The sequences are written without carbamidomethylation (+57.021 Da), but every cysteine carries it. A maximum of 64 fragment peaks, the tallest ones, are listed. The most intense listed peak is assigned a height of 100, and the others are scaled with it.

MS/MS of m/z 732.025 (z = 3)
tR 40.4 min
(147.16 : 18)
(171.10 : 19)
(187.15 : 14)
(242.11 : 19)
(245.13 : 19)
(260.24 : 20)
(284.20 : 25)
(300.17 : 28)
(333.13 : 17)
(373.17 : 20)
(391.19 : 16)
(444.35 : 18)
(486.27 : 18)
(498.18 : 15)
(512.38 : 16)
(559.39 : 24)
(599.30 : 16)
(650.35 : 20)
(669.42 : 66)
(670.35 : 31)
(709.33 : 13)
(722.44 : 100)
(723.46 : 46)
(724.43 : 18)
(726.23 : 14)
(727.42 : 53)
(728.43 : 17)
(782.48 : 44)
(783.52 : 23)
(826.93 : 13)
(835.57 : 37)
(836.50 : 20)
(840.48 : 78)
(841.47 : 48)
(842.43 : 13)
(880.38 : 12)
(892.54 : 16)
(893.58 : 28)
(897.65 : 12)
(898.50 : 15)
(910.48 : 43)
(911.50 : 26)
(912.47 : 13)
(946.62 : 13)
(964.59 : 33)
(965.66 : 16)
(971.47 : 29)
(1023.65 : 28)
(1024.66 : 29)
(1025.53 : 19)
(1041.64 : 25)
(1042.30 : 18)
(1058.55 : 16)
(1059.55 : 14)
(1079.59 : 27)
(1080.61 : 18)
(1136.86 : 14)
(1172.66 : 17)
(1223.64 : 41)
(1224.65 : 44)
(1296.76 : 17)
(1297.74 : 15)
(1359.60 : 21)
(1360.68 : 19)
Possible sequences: {"AAMSHTGALMGSDEIYDALLK": "confident"}
Molecular formula: C94H152N24O32S2
Explained intensity: 53%
From protein: 4-hydroxybutyrate--CoA ligase [ADP-forming] (Nmar_0206, A9A1Y1)
Residues: 252-272
Observed mass: 2193.053 Da
Order not shown by the fragments: A1-H5, G7-A8, G11-S12
Matched peaks: 147.16 = y1, 187.15 = y3^2, 260.24 = y2, 300.17 = b6^2, 373.17 = y3, 444.35 = y4, 486.27 = b10^2, 498.18 = b5, 559.39 = y5, 599.30 = b6, 709.33 = b8-H2O, 722.44 = y6, 723.46 = y6 iso1, 726.23 = prec-H2O^3, 727.42 = b8, 728.43 = b8 iso1, 835.57 = y7, 836.50 = y7 iso1, 840.48 = b9, 841.47 = b9 iso1, 946.62 = y8-H2O, 964.59 = y8, 965.66 = y8 iso1, 971.47 = b10, 1024.66 = b20^2, 1079.59 = y9, 1080.61 = y9 iso1, 1223.64 = y11, 1359.60 = b14, 1360.68 = b14 iso1

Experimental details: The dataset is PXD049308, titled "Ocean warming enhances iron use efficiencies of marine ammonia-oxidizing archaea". The sample was obtained from Nitrosopumilus maritimus SCM1. Recorded for this sample: strain: SCM1; material: whole cells; medium: trace metal clean medium with 1 mM ammonia. The proteins were cleaved with trypsin. The instrument was Orbitrap Fusion. Fragment m/z values are accurate only to about 0.5.